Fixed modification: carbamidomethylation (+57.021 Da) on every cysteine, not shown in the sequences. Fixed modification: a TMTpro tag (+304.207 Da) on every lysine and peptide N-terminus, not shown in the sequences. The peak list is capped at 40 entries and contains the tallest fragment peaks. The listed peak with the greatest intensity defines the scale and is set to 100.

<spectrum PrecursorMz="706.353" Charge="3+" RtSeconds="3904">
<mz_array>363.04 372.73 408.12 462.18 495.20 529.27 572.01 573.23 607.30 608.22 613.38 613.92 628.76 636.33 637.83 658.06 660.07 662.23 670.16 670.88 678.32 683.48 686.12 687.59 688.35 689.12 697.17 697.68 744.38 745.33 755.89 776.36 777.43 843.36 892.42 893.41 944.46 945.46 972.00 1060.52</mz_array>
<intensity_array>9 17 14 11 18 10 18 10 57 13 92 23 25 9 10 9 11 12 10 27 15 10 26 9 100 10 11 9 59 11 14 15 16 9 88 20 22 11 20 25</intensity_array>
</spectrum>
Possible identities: {"DIEDDPALTVHGPYDR": "very strong, 99%"}
Modified residues: only the fixed ones | Calculated mass: 2116.0398 Da | Share of listed intensity explained: 60% | Bonds covered: 8 of 15 | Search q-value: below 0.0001 | Neutral mass: 2116.037 Da
Peak labels: 607.30 -> y5+, 744.38 -> y6+, 372.73 -> y6++, 843.36 -> y7+, 944.46 -> y8+, 613.38 -> y11++, 670.88 -> y12++, 777.43 -> b4+, 892.42 -> b5+, 1060.52 -> b7+, 637.83 -> b9++, 687.59 -> b10++, 755.89 -> b11++, 972.00 -> b15++, 678.32 -> b10-H2O++, 529.27 -> y9++ or y14+++, 608.22 -> y5+ iso1, 745.33 -> y6+ iso1, 893.41 -> b5+ iso1, 945.46 -> y8+ iso1

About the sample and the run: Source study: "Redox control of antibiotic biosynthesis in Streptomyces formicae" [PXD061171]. The sample was prepared from Streptomyces formicae. The sample: material: whole-cell biomass; medium: SFM agar; time: 5 days growth. Proteolysis: trypsin. Instrument: Orbitrap Eclipse, CID. The fragment scans are low resolution (about ±0.5 m/z).